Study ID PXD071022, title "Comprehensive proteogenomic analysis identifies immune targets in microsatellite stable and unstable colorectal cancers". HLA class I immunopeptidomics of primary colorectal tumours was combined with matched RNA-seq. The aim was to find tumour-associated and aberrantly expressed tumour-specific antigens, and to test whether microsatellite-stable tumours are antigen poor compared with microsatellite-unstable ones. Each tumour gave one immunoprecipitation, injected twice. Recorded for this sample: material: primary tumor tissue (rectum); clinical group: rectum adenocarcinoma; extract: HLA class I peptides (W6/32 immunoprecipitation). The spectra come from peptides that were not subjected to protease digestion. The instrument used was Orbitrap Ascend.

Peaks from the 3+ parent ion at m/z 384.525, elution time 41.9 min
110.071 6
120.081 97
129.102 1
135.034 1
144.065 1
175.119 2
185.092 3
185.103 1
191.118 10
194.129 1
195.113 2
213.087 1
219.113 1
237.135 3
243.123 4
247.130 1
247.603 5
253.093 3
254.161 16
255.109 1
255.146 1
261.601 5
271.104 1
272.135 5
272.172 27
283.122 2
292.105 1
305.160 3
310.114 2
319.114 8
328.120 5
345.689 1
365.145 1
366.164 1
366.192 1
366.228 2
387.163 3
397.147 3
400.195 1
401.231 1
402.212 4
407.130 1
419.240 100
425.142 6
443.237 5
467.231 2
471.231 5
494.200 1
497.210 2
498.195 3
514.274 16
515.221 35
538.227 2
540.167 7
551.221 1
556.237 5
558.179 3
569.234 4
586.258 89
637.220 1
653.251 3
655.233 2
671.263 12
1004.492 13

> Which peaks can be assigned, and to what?
immonium F 120.081; internal-DP-28 185.092; a2 191.118; internal-DP 213.087; b2 219.113; internal-PR 254.161; internal-DR 272.135; y2-17 305.160; y5^2 345.689; internal-DRD 387.163; internal-QDR 400.195; y3-18 401.231; y3-17 402.212; y3 419.240; y7^2 467.231; internal-AQDR 471.231; internal-QDRD 515.221; y8 1004.492

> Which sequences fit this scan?
FAQDRDPRF (0.99)

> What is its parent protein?
Aryl hydrocarbon receptor nuclear translocator (ARNT, P27540), residues 549 to 557.

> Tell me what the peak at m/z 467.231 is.
Identity of m/z 467.231: y7^2 - the last 7 residues (QDRDPRF), charge 2+.

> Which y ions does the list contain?
y3, y5, y7 and y8.

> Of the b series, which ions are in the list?
b2.